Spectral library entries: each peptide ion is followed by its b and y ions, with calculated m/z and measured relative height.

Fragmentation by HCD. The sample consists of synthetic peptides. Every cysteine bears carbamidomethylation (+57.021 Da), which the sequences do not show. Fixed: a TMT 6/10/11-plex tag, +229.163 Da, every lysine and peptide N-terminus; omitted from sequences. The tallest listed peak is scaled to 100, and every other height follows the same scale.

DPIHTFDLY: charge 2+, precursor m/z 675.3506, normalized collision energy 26
295.165 2 y(2)
345.197 6 b(1)
346.700 5 b(4)(2+)
397.224 11 b(5)(2+)
470.758 5 b(6)(2+)
528.272 100 b(7)(2+)
555.334 9 b(3)
584.814 35 b(8)(2+)
692.393 9 b(4)
793.441 3 b(5)
795.367 3 y(6)
1005.504 2 y(8)
1055.536 1 b(7)

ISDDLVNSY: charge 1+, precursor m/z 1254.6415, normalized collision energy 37
343.254 12 b(1)
430.286 5 b(2)
545.313 19 b(3)
660.340 100 b(4)
773.424 25 b(5)
872.493 8 b(6)
986.536 6 b(7)

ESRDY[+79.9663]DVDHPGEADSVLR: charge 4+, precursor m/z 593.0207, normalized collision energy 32
175.119 11 y(1)
288.203 1 y(2)
301.677 2 b(3)(2+)
359.213 3 b(1)
387.271 2 y(3)
472.246 100 y(9)(2+)
474.303 12 y(4)
476.199 10 b(9)(3+)
508.550 2 b(10)(3+)
527.557 9 b(11)(3+)
538.218 14 b(6)(2+)
540.775 2 y(10)(2+)
570.572 10 b(12)(3+)
587.753 4 b(7)(2+)
589.330 14 y(5)
589.912 5 y(15)(3+)
594.251 4 b(13)(3+)
632.593 9 b(14)(3+)
645.266 77 b(8)(2+)
647.823 2 y(12)(2+)
660.367 15 y(6)
661.604 5 b(15)(3+)
670.957 2 y(17)(3+)
713.796 52 b(9)(2+)
789.410 13 y(7)
846.432 26 y(8)
943.484 15 y(9)
1289.525 5 b(8)

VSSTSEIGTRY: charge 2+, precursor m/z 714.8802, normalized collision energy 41
182.081 7 y(1)
329.239 43 b(1)
338.182 7 y(2)
416.271 21 b(2)
439.230 4 y(3)
496.251 15 y(4)
503.303 16 b(3)
604.350 25 b(4)
609.336 41 y(5)
624.343 9 b(10)(2+)
691.382 43 b(5)
738.378 5 y(6)
820.425 100 b(6)
825.410 10 y(7)
926.458 6 y(8)
933.509 16 b(7)
990.531 24 b(8)
1013.490 11 y(9)
1091.578 13 b(9)
1100.522 36 y(10)